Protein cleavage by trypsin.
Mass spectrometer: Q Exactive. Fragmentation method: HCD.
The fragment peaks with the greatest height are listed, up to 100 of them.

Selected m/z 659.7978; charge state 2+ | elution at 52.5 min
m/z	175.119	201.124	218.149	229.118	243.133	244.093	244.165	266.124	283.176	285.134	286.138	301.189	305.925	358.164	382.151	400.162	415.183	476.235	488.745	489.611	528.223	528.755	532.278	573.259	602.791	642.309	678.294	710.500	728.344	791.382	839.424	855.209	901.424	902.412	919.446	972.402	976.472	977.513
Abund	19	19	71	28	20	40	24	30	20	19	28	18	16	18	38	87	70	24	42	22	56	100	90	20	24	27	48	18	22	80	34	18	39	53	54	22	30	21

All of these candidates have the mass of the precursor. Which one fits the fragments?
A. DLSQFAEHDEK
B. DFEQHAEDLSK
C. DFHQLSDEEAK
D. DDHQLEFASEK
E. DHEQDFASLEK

Answer: C (DFHQLSDEEAK). Counting the matched b and y ions gives 1 for A, 1 for B, 10 for C, 1 for D and 0 for E.

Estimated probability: 0.99
Peak assignments: [(218.149, "y2"), (476.235, "y4"), (678.294, "y6"), (791.382, "y7"), (919.446, "y8"), (528.755, "y9++"), (400.162, "b3"), (528.223, "b4"), (728.344, "b6"), (972.402, "b8"), (201.124, "y2-NH3"), (573.259, "y5-H2O"), (901.424, "y8-H2O"), (902.412, "y8-NH3"), (382.151, "b3-H2O"), (266.124, "internal HQ"), (285.134, "internal FH")]